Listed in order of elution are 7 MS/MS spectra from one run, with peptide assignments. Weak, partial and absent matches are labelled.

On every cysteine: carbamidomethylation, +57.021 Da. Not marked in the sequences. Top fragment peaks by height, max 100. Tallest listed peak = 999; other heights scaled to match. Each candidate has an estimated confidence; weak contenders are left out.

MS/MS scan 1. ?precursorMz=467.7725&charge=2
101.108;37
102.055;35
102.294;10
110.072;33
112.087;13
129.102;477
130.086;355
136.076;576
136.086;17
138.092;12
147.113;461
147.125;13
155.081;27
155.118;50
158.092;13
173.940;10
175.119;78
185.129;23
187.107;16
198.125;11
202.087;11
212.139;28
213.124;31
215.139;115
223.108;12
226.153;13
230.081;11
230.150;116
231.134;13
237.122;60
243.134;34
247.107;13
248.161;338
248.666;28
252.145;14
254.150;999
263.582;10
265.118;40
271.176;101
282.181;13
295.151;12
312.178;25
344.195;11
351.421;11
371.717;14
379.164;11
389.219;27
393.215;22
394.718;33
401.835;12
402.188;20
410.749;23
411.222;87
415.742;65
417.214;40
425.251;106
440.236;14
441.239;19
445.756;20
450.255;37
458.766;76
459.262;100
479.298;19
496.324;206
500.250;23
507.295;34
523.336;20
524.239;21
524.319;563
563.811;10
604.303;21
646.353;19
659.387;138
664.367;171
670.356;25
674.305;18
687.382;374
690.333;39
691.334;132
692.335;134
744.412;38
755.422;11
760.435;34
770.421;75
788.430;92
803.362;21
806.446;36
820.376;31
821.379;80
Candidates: unassigned

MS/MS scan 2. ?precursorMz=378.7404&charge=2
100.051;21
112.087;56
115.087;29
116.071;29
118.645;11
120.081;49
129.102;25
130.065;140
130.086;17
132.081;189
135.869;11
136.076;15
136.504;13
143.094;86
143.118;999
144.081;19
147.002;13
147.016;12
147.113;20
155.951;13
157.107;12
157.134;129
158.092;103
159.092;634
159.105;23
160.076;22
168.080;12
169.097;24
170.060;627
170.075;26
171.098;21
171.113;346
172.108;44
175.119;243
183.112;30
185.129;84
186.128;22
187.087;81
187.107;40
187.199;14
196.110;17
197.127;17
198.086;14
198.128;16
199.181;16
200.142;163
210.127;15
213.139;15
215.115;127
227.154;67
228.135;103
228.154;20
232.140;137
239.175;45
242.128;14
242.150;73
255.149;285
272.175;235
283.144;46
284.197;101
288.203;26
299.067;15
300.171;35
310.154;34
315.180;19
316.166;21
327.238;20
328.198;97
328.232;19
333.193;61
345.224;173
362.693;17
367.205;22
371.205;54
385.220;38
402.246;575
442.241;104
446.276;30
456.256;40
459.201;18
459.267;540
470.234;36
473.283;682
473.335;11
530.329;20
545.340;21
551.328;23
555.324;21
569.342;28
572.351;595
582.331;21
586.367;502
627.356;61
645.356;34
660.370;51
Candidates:
* GILAGLGR (very likely)
Chemical formula: C33H61N11O9 | Error: +1.2 ppm | Explained intensity: 47% | Protein match: SAM domain-containing protein (CHLRE_16g687966v5, A0A2K3CW66)
Ions assigned: a2 at 143.118 | y5 at 473.283 | y4 at 402.246 | y6 at 586.367 | b2 at 171.113 | y1 at 175.119 | y3 at 345.224 | y2 at 232.140 | internal-LA-CO at 157.134 | y2-NH3 at 215.115 | y1-NH3 at 158.092 | internal-GLG at 228.135 | b3 at 284.197 | y3-NH3 at 328.198 | internal-LA at 185.129 | internal-LAG at 242.150 | imm R-NH3 at 112.087 | y5-NH3 at 456.256 | y4-NH3 at 385.220 | y6-NH3 at 569.342 | y1-H2O at 157.107

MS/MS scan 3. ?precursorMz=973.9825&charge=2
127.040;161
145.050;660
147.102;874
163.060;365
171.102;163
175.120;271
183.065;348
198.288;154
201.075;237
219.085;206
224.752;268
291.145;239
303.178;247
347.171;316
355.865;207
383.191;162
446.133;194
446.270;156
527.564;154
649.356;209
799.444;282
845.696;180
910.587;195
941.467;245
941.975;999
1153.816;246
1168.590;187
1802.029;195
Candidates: unknown

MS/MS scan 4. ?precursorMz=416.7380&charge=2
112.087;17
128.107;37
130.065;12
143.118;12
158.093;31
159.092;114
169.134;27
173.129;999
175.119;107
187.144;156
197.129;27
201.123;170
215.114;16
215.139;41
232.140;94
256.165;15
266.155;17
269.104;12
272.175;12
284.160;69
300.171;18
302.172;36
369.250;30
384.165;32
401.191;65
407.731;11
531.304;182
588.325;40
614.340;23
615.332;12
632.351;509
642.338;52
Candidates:
* SLTLWGR (likely)
Ions assigned: a2 at 173.129 | y5 at 632.351 | y4 at 531.304 | b2 at 201.123 | internal-LT-CO at 187.144 | imm W at 159.092 | y1 at 175.119 | y2 at 232.140 | b3-H2O at 284.160 | y3-NH3 at 401.191 | internal-LT at 215.139 | b3 at 302.172 | y1-NH3 at 158.093 | internal-LT-H2O at 197.129 | y5-H2O at 614.340 | internal-LW at 300.171 | imm R-NH3 at 112.087 | y4++ at 266.155 | y2-NH3 at 215.114 | internal-LW-CO at 272.175 | parent-H2O++ at 407.731

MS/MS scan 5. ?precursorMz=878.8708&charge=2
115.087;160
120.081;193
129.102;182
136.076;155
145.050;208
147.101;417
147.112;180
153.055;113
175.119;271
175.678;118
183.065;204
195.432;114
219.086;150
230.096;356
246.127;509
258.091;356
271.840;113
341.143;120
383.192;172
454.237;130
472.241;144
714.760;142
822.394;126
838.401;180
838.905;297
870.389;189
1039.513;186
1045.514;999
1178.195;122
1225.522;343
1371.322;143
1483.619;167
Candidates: no peptide assigned

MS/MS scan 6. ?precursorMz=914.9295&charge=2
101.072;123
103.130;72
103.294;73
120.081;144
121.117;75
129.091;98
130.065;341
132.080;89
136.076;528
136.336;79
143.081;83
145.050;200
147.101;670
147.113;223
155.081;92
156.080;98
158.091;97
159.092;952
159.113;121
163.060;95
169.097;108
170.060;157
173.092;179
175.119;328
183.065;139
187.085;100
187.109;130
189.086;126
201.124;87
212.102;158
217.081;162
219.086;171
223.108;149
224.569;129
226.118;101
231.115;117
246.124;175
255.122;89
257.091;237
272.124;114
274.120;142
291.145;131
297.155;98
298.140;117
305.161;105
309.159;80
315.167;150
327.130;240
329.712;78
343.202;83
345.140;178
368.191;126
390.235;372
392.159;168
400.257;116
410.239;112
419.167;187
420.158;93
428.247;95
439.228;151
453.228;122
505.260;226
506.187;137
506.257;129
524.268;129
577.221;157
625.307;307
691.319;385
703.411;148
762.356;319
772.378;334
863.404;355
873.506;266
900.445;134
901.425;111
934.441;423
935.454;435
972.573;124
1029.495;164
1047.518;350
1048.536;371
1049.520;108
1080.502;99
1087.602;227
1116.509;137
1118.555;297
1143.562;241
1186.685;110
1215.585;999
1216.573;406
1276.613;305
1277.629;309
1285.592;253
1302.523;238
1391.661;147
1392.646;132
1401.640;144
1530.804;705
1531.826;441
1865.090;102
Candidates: none found

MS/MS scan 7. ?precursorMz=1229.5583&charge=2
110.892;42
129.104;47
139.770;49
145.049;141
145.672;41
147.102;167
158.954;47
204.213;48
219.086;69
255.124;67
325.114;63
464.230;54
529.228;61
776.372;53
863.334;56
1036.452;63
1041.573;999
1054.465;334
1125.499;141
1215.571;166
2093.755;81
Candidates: no reliable match

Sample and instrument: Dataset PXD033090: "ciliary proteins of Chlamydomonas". The material is from Chlamydomonas reinhardtii. The sample: strain: 21gr (CC-1690, mt+); genotype: wild type; material: cilia. Cleavage enzyme: trypsin. Instrument: Q Exactive HF, HCD.